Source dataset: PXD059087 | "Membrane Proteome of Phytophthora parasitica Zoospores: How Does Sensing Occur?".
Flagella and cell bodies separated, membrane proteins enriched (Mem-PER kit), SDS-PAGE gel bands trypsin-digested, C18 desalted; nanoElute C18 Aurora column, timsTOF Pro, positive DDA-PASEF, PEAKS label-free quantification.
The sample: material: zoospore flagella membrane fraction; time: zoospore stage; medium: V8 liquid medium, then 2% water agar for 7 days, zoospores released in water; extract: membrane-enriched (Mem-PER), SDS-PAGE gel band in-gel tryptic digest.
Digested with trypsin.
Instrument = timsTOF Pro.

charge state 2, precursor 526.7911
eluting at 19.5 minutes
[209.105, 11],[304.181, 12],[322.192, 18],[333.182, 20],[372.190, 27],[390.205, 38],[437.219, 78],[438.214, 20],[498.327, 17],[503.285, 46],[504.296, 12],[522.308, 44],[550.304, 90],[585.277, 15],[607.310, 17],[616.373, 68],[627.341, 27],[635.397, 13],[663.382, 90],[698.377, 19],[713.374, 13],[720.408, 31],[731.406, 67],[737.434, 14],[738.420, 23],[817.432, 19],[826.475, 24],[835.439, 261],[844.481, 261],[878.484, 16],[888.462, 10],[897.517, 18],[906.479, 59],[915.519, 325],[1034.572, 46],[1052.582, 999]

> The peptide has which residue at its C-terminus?
Lysine, i.e. K.

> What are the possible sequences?
HALDILGN[+0.9840]AK
Match confidence: secure
Other contenders: n/a

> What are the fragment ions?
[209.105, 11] [b2],[304.181, 12] [b3-H2O],[322.192, 18] [b3],[333.182, 20] [y3],[372.190, 27] [y4-H2O],[390.205, 38] [y4],[437.219, 78] [b4],[438.214, 20] [?],[498.327, 17] [?],[503.285, 46] [y5],[504.296, 12] [?],[522.308, 44] [a5],[550.304, 90] [b5],[585.277, 15] [?],[607.310, 17] [?],[616.373, 68] [y6],[627.341, 27] [?],[635.397, 13] [a6],[663.382, 90] [b6],[698.377, 19] [?],[713.374, 13] [y7-H2O],[720.408, 31] [b7],[731.406, 67] [y7],[737.434, 14] [?],[738.420, 23] [?],[817.432, 19] [b8-H2O],[826.475, 24] [y8-H2O],[835.439, 261] [b8],[844.481, 261] [y8],[878.484, 16] [a9],[888.462, 10] [b9-H2O],[897.517, 18] [y9-H2O],[906.479, 59] [b9],[915.519, 325] [y9],[1034.572, 46] [?],[1052.582, 999] [parent]

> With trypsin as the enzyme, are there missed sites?
No.

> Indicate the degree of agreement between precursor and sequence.
Error +1.4 ppm vs. calculated m/z 526.7904.

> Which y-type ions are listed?
y3, y4, y5, y6, y7, y8 and y9.